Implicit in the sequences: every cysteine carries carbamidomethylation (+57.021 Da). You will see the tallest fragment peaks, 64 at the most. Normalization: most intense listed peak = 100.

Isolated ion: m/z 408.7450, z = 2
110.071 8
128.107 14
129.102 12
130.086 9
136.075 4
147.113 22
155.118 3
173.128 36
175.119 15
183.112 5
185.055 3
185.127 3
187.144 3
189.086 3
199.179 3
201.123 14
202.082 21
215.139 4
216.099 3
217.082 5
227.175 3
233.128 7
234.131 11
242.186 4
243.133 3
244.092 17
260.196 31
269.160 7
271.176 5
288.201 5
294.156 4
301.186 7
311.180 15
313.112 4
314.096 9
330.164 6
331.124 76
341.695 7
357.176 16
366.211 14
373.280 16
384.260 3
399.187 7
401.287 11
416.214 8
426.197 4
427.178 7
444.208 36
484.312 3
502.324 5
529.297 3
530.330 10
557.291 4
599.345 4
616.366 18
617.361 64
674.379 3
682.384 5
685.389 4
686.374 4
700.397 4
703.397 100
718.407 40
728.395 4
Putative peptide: LSNELLK (prob. 99%)
Mods: none
Molecular formula: C36H65N9O12
Precursor mass error: +0.2 ppm
Matched intensity: 54%
Bond coverage: 6 of 6
Stretches of unproven order: none
Fragment assignments:
147.113  y1 +K
260.196  y2 +L
373.280  y3 +L
502.324  y4 +E
616.366  y5 +N
703.397  y6 +S
201.123  b2 +LS
444.208  b4 +NE
557.291  b5 +L
129.102  y1-H2O
130.086  y1-NH3
242.186  y2-H2O
484.312  y4-H2O
685.389  y6-H2O
686.374  y6-NH3
183.112  b2-H2O
426.197  b4-H2O
427.178  b4-NH3
173.128  a2
416.214  a4
529.297  a5
313.112  int. SNE-H2O
331.124  int. SNE
357.176  int. NEL

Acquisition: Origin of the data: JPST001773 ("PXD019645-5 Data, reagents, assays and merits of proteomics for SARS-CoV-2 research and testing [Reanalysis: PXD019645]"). The peptides come from proteins digested with trypsin. Mass spectrometer used: Orbitrap Fusion Lumos.